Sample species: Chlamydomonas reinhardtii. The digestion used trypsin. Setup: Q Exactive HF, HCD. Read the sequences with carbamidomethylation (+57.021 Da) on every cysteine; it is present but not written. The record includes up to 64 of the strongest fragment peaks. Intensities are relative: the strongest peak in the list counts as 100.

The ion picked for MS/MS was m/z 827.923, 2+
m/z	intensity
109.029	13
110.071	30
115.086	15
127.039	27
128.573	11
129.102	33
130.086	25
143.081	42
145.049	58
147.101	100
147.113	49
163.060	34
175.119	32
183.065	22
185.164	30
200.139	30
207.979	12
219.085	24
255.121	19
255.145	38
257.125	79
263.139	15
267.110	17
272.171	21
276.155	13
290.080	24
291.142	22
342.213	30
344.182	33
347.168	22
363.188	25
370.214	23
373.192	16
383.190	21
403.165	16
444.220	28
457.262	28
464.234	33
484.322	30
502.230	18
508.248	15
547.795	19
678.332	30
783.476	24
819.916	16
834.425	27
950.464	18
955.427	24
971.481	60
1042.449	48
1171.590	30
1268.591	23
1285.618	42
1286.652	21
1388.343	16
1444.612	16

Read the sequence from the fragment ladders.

A neutral mass of 1653.831 Da follows from the precursor at m/z 827.923 with charge 2+.

Start at 19.018 (water plus a proton) and follow the y series from the C-terminus:
y1 147.113: +128.095 = K
y2 276.155: +129.042 = E
y3 363.188: +87.033 = S
y4 464.234: +101.046 = T
y ion 834.425: +370.191 = a gap of unknown composition
y ion 971.481: +137.056 = H
y ion 1171.590: +200.109 = possibly L/I + S, or T + V (order not shown)
y ion 1285.618: +114.028 = N
Subtract the last y ion from the whole peptide (MH+): 369.22 = a gap of unknown composition

b ladder, read from the N-terminal end, beginning with a proton (1.007):
b2 143.081: +142.074 = a mass that would fit A + A
b3 257.125: +114.044 = N
b4 370.214: +113.089 = L/I
b ion 950.464: +580.250 = a gap of unknown composition

The complement of y 834.425 lies 129.04 from b 950.464: E
The complement of y 464.234 lies 241.15 from b 950.464: possibly L/I + Q (order not shown)

Together the steps give [gap 142.074]NLN[gap 200.109]HE[gap 241.15]TSEK, with each open stretch written as its mass. Any L could be I.

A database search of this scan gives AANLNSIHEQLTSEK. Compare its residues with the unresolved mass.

Gap 142.074 -> AA (142.074)
Gap 200.109 -> SI (200.116)
Gap 241.15 -> QL (241.143)
Total: 1653.832 Da calculated, 1653.831 Da from the precursor.

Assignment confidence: confident
Ions assigned: {"y1": 147.113, "y2": 276.155, "y3": 363.188, "y4": 464.234, "y7": 834.425, "y8": 971.481, "y10": 1171.590, "y11": 1285.618, "b2": 143.081, "b3": 257.125, "b4": 370.214, "b9": 950.464, "y1-H2O": 129.102, "y1-NH3": 130.086, "y11-NH3": 1268.591, "a2": 115.086, "a4": 342.213, "internal-IHEQ": 508.248, "H immonium": 110.071}